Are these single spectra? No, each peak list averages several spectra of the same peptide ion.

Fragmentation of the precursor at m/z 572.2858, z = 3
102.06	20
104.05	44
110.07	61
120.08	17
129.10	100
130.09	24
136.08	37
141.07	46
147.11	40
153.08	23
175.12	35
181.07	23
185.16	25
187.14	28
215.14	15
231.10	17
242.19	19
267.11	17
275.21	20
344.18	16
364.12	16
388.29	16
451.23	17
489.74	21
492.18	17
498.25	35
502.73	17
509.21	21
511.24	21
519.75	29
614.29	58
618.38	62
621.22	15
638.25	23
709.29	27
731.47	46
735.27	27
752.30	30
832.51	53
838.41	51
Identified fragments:
102.06 imm(E)
104.05 imm(M)
110.07 imm(H)
129.10 y(1)-18
130.09 y(1)-17
147.11 y(1)
153.08 a(1)
181.07 b(1)
187.14 TL-28 internal
215.14 TL internal
231.10 TE internal
242.19 LK internal
275.21 y(2)
344.18 LTE internal
388.29 y(3)
492.18 b(4)-17
509.21 b(4)
618.38 y(5)
621.22 b(5)-17
638.25 b(5)
731.47 y(6)
735.27 b(6)-17
752.30 b(6)
832.51 y(7)
Peptide call: (+43.01)-HAEQENMTLTELKK
Confidence: 99%
Molecular formula: C71H119N21O26S | Calculated monoisotopic mass: 1713.8356 Da | Bonds covered: 10 of 13 | Source protein: N(4)-acetylcytidine amidohydrolase (yqfB, P67603) | Species: Escherichia coli | Order not fixed by the main ion series: A2-Q4, T10-E11

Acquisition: The biological source of the sample is Escherichia coli. MS2 fragmentation method: HCD.